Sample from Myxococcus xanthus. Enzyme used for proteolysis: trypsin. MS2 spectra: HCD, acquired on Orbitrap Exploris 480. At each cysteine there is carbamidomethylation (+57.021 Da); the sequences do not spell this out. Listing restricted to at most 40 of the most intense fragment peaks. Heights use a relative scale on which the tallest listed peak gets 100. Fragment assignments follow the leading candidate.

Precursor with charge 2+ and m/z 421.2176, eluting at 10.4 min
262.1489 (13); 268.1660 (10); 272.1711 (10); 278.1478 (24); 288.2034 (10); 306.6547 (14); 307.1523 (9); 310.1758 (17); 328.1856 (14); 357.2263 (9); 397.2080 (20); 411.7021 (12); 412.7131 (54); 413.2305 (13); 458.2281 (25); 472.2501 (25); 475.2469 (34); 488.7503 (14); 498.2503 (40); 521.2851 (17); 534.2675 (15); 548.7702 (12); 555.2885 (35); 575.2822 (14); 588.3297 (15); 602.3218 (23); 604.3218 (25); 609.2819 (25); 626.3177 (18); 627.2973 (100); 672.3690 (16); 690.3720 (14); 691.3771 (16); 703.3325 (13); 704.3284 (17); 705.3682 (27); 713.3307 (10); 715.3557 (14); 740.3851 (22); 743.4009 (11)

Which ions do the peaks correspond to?
y2 (310.1758) | y3 (397.2080) | y4 (498.2503) | y5 (627.2973) | y6 (740.3851) | y5-H2O (609.2819)

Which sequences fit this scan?
1. TLETSYK: 0.99

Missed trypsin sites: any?
There are none.